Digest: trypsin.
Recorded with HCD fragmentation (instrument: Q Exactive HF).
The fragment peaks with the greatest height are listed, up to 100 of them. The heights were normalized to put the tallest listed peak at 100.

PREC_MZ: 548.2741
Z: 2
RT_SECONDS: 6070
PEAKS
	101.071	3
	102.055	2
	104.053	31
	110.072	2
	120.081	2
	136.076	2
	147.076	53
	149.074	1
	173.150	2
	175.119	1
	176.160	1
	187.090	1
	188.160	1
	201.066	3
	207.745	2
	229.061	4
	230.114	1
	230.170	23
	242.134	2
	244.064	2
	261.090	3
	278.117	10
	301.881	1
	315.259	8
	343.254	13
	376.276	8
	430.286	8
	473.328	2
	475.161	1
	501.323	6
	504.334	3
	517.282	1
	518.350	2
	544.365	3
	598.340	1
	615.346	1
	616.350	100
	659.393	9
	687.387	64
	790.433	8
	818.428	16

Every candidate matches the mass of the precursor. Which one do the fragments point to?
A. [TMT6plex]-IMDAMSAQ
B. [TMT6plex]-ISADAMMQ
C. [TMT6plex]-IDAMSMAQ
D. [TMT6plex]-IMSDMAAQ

Option: B; peptide: [TMT6plex]-ISADAMMQ. Tally of matched b and y ions: 2 for A, 8 for B, 2 for C and 2 for D.

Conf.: 99%
Ions assigned: 147.076 [y1], 278.117 [y2], 343.254 [b1], 430.286 [b2], 501.323 [b3], 616.350 [b4], 687.387 [b5], 818.428 [b6], 261.090 [y2-17], 598.340 [b4-18], 315.259 [a1], 473.328 [a3], 659.393 [a5], 790.433 [a6], 101.071 [imm Q], 104.053 [imm M], 230.170 [cleaved tag]